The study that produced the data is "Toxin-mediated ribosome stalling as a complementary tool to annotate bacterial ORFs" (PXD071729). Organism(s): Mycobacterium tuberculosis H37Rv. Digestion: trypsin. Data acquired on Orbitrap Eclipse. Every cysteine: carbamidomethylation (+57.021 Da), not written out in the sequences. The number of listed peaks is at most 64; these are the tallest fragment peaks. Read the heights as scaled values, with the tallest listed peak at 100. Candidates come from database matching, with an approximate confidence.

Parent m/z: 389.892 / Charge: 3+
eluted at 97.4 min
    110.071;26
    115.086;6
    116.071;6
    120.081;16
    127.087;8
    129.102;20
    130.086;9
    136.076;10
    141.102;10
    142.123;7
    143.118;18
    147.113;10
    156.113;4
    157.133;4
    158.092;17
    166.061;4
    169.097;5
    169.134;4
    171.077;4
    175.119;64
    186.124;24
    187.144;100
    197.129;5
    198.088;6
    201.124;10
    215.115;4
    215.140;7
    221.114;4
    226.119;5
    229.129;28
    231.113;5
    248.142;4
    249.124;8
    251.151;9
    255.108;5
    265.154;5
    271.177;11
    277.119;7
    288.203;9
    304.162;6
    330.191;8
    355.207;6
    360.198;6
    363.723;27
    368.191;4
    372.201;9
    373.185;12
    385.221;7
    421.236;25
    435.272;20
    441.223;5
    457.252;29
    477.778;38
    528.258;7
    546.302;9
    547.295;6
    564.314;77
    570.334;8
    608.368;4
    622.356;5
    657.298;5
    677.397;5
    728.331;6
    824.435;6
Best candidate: NVIDRIPQGR, 0.99
Modified residues: none; Theoretical neutral mass: 1166.6520 Da; From protein: Mannose-1-phosphate guanylyltransferase (manB, L7N6A5); Measured neutral mass: 1166.654 Da; Order taken from the database: N1-V2, Q8-G9
Annotation: 158.09 -> y1-NH3, 175.12 -> y1, 186.12 -> a2, 215.12 -> y2-NH3, 229.13 -> y4²⁺, 355.21 -> y6-NH3²⁺, 360.20 -> y3, 363.72 -> y6²⁺, 385.22 -> int. IDR, 421.24 -> y7²⁺, 457.25 -> y4, 477.78 -> y8²⁺, 570.33 -> y5, 824.44 -> y7-NH3